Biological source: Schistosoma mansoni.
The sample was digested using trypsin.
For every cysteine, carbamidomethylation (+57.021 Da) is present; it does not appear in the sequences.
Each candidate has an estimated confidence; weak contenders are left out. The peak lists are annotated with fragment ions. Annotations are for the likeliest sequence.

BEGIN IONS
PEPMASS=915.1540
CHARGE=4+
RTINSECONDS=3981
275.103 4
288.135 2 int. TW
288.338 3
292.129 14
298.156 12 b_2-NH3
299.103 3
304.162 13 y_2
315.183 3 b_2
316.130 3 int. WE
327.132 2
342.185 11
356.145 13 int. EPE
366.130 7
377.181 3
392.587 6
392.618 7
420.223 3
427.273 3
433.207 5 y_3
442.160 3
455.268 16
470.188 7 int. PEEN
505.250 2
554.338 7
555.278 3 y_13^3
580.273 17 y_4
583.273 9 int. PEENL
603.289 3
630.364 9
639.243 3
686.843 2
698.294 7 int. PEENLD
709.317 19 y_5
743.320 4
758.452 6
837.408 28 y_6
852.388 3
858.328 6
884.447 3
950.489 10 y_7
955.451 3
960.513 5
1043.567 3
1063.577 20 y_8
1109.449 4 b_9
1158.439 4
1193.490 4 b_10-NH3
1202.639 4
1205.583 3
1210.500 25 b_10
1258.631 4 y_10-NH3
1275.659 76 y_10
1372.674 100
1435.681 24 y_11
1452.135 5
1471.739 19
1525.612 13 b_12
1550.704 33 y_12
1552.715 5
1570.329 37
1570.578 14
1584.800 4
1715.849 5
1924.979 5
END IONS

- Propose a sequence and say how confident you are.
  WKGYSEEDNTWEPEENLDCPDLIKEFEER
Assignment confidence: 99%
Likely also present: YQSDYYPIMIVPADESDKPIWSK (3+, m/z 915.78): b_2 292.129, y_3 420.223, y_5 630.364, y_6 758.452, y_8 960.513, y_12 1372.674, y_13 1471.739